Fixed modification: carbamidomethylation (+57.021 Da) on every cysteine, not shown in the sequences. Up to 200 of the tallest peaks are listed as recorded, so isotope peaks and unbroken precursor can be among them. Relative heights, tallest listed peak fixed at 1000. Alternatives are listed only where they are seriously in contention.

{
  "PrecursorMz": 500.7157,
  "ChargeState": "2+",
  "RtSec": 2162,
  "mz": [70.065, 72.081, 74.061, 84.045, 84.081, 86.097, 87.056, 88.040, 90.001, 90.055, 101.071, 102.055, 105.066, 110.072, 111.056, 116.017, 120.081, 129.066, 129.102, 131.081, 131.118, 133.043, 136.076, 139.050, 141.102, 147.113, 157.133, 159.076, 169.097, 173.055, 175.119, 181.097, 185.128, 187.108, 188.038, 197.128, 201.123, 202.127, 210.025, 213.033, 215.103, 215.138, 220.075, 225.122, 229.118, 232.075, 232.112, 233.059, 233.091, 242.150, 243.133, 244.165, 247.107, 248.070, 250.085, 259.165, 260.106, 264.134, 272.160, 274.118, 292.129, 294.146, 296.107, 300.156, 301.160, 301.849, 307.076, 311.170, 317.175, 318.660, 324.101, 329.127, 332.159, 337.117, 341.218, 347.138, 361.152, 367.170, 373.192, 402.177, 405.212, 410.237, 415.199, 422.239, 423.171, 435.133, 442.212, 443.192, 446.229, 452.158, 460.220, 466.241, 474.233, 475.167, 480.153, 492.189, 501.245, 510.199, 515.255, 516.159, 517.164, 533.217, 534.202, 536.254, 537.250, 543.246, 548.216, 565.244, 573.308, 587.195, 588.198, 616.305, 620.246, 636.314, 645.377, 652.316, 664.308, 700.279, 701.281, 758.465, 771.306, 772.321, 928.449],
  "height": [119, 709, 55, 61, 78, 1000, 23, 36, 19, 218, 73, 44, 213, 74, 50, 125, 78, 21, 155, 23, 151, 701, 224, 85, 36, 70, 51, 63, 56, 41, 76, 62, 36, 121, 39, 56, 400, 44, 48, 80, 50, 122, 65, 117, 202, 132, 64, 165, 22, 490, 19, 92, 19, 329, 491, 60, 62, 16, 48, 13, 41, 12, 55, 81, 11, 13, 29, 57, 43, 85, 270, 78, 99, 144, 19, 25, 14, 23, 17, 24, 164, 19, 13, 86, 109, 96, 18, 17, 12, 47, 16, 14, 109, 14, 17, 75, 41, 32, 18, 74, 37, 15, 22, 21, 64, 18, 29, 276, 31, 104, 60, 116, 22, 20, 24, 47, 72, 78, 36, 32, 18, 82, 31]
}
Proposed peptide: LQYCVSCA, probability 0.99
Elemental formula: C41H65N11O14S2
Monoisotopic mass: 999.4154 Da
Error: +1.5 ppm
Matched intensity: 46%
Bonds covered: 6 of 7
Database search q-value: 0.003
From protein: 40S ribosomal protein S26 (SMACR_06072, A0A8S8ZMN0)
Order not fixed by the main ion series: L1-Q2
Assignments: 90.055 y1, 250.085 y2, 337.117 y3, 242.150 b2, 405.212 b3, 565.244 b4, 664.308 b5, 232.075 y2-H2O, 225.122 b2-NH3, 548.216 b4-NH3, 537.250 a4, 636.314 a5, 329.127 internal CVS-H2O, 347.138 internal CVS, 423.171 internal YCV, 452.158 internal QYC, 510.199 internal YCVS, 72.081 imm. V, 84.045 imm. Q-NH3, 86.097 imm. L/I, 101.071 imm. Q, 133.043 imm. C(cam), 136.076 imm. Y

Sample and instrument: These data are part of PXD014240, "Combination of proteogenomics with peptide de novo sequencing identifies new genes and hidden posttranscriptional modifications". Sample source (organism): Sordaria macrospora. Experimental condition: strain: R19027 (wild type); genotype: wild type; genome: PRJNA391581; material: mycelium; time: 7 days; medium: BMM liquid medium; method: trypsin digestion, pH 8. Proteolytic enzyme: trypsin.